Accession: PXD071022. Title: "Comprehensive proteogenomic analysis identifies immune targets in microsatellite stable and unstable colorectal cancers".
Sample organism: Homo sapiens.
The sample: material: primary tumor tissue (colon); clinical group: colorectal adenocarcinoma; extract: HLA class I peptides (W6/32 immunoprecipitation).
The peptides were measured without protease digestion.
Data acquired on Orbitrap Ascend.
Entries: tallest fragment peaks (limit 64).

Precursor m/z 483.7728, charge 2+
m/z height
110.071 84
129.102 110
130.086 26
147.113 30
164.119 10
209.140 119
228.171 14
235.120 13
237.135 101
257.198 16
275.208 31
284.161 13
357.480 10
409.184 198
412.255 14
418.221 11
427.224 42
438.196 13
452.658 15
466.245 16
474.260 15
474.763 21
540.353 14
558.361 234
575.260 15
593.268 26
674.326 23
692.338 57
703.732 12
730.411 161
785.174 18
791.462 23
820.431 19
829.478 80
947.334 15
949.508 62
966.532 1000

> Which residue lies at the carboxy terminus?
The residue is lysine (K).

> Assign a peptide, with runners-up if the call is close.
1. HVGDPSVKK - 0.99

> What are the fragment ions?
Imm-H 110.071 | y1-H2O 129.102 | y1-NH3 130.086 | y1 147.113 | a2 209.140 | internal-VK 228.171 | b2 237.135 | y2-H2O 257.198 | y2 275.208 | internal-PSV 284.161 | b4 409.184 | internal-PSVK 412.255 | prec-H2O++ 474.763 | y5-H2O 540.353 | y5 558.361 | b6-H2O 575.260 | b6 593.268 | b7-H2O 674.326 | b7 692.338 | y7 730.411 | b8 820.431 | y8 829.478 | prec 966.532

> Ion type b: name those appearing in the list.
b2, b4, b6, b7 and b8.

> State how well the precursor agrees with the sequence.
The calculated m/z is 483.7720, so the error is +1.7 ppm.

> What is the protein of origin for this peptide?
Plakophilin-2 (PKP2, Q99959), residues 739 to 747.

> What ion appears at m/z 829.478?
The signal at m/z 829.478 is annotated y8: the last 8 residues (VGDPSVKK), charge 1+.